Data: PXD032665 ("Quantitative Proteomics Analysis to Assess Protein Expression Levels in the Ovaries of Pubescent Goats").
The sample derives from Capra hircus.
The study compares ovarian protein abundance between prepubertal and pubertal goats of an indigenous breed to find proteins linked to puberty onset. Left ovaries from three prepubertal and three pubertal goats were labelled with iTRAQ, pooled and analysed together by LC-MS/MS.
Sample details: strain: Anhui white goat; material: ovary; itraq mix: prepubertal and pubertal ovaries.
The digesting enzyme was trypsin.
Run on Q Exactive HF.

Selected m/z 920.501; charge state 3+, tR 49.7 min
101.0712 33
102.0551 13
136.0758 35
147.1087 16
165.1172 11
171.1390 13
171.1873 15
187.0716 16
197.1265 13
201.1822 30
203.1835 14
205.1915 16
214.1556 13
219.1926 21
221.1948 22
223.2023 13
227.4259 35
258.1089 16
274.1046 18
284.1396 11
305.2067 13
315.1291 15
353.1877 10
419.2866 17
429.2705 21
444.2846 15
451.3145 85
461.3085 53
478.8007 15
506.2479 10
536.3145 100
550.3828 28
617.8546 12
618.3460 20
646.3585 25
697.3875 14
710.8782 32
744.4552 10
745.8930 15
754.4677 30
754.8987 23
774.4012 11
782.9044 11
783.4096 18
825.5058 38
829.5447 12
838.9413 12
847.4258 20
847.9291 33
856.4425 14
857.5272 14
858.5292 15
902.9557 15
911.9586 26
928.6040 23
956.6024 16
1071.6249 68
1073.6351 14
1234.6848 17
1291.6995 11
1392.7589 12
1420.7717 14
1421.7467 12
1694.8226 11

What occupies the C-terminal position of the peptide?
It is lysine (K).

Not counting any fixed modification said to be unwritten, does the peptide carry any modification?
Yes, the following: an iTRAQ 8-plex tag on the N-terminus and an iTRAQ 8-plex tag on K19.

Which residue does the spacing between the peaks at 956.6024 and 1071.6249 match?
Gap 115.0225: aspartate (D), residue mass 115.0269.

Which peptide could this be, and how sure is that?
[+304.2054]-RPWLVDYGESGEQIAGFVK[+304.2054]
Estimated probability: 99%

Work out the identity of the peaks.
536.31 → b6++
451.31 → y1+
1071.62 → b6+
461.31 → b1+
825.51 → y5+
136.08 → imm(Y)
847.93 → b12++ iso1
101.07 → imm(Q)
710.88 → b9++
754.47 → y4+
550.38 → y2+
646.36 → b8++
928.60 → a5+
754.90 → y12-NH3++
429.27 → b4++
847.43 → b12++
618.35 → y9-NH3++
783.41 → b11++ iso1
274.10 → internal GES
1234.68 → b7+
956.60 → b5+
258.11 → internal EQ
187.07 → internal GE
902.96 → b13-NH3++
858.53 → b4+ iso1
745.89 → b10-NH3++
478.80 → b5++
315.13 → internal GEQ
857.53 → b4+
1420.77 → b9+
102.06 → imm(E)
1392.76 → a9+
617.85 → b7++
1291.70 → b8+
774.40 → b11-NH3++
284.14 → internal PW
782.90 → b11++
744.46 → b3+

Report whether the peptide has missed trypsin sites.
Missed cleavages: none.

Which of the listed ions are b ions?
b1, b3, b4, b5, b6, b7, b8, b9, b11 and b12.

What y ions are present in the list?
y1, y2, y4 and y5.

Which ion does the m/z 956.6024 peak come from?
m/z 956.6024 is due to b5+, that is, the first 5 residues (RPWLV), charge 1+.